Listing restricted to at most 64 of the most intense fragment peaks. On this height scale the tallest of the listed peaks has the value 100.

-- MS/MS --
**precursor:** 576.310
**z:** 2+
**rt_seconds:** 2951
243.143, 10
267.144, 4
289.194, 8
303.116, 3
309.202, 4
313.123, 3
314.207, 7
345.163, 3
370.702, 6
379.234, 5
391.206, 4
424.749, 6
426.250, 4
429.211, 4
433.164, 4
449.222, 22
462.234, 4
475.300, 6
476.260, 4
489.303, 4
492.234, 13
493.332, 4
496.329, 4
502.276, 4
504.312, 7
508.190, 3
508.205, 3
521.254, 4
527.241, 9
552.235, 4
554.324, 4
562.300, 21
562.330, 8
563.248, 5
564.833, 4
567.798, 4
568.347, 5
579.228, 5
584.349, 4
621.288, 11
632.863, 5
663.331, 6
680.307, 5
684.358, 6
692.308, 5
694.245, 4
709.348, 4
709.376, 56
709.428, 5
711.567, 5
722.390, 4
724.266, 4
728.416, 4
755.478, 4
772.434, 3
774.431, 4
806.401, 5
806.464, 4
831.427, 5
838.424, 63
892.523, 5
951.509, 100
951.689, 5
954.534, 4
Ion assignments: y3 289.194, C(+57.02)AA internal 303.116, b3 314.207, LC(+57.02)A internal 345.163, y4 449.222, y8²⁺ 476.260, FLC(+57.02)A internal 492.234, y5 562.300, parent-NH3²⁺ 567.798, y6 709.376, y7 838.424, y8 951.509
Best candidate: TVLEFLC(+57.02)AAK
Estimated confidence: 0.99
PTMs: carbamidomethylation on C7 | Backbone bonds with an ion: 6 of 9 | Precursor neutral mass: 1150.605 Da | Residues the ladder does not order: T1-V2, A8-K10

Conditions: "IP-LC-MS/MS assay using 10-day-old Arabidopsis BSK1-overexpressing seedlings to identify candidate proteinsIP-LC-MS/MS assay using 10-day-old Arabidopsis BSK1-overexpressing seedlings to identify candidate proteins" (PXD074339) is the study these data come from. In terms of species, the sample is from Arabidopsis thaliana. Recorded for this sample: material: seedlings; time: 10 days; extract: anti-GFP immunoprecipitation. The peptides come from proteins digested with trypsin. Fragmentation was carried out by CID, with timsTOF Pro as the instrument.